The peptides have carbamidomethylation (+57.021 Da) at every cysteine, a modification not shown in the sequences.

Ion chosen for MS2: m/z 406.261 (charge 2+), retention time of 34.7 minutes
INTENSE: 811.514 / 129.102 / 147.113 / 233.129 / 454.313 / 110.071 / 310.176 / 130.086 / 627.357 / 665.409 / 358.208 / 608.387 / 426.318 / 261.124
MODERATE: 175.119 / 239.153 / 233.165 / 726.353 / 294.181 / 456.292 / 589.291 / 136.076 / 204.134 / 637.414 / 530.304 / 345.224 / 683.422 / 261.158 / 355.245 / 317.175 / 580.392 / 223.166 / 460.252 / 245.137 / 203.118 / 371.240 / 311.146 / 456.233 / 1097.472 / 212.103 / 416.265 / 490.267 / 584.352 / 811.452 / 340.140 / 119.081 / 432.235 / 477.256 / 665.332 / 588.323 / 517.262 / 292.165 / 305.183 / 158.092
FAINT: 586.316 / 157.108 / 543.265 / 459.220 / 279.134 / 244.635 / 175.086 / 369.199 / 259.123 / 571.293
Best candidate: RVVVPGGK (0.99)
Formula: C36H66N12O9
Share of listed intensity explained: 49%
Backbone bonds with an ion: 5 of 7
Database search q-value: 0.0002
Precursor neutral mass: 810.507 Da
Residues the ladder does not order: R1-V3
Interpreted peaks: 129.10: y1-H2O, 130.09: y1-NH3, 147.11: y1, 204.13: y2, 212.10: internal PGG, 239.15: b2-NH3, 261.16: y3, 355.25: b3, 358.21: y4, 426.32: a4, 454.31: b4, 580.39: a6, 608.39: b6, 637.41: a7, 665.41: b7, 811.51: parent

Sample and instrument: The protease used was trypsin. Acquired on Orbitrap Exploris 480.